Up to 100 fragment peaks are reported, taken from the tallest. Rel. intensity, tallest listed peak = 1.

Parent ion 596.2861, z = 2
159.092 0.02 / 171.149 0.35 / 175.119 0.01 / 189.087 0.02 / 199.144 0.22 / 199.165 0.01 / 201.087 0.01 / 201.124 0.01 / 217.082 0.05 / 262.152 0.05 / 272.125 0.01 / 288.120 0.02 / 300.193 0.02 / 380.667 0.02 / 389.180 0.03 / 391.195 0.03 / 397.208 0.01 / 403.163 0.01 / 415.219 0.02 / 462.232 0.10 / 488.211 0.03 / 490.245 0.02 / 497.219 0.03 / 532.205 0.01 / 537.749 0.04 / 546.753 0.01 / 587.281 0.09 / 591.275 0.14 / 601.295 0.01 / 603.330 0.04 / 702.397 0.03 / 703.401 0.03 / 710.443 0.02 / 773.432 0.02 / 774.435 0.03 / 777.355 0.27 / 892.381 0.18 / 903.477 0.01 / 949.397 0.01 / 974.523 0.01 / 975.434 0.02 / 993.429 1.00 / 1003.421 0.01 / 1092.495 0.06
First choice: VVTDWEAESR
Confidence in the match: very strong
Mods: none; Formula: C51H78N14O19; Theoretical neutral mass: 1190.5568 Da; Precursor error: +0.7 ppm; Bonds covered: 9 of 9; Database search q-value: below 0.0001; From protein: Epimerase family protein (FEAC_27370, A0A0D8FQI9); Protein positions: 179-188; Neutral mass: 1190.558 Da; Stretches of unproven order: none
Fragment matches:
175.12	y1 +R
262.15	y2 +S
391.20	y3 +E
462.23	y4 +A
591.28	y5 +E
777.36	y6 +W
389.18	y6 2+
892.38	y7 +D
993.43	y8 +T
497.22	y8 2+
1092.50	y9 +V
546.75	y9 2+
199.14	b2 +VV
300.19	b3 +T
415.22	b4 +D
601.30	b5 +W
380.67	y6-NH3 2+
488.21	y8-H2O 2+
537.75	y9-H2O 2+
397.21	b4-H2O
171.15	a2
587.28	p-H2O 2+
201.09	internal-EA
201.12	internal-VT
403.16	internal-TDW
532.21	internal-TDWE
159.09	immonium W
Likely interfering peptide: TDAEAVLAM(+15.99)PR (2+), giving b2 217.08, b3 288.12, y4 490.25, y5 603.33, y6 702.40, y7 773.43

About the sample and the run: The sample comes from Ferrimicrobium acidiphilum DSM 19497. Conditions of this sample: strain: DSM 19497; material: cells. The proteins were cleaved with trypsin. Instrument: Orbitrap Fusion, HCD.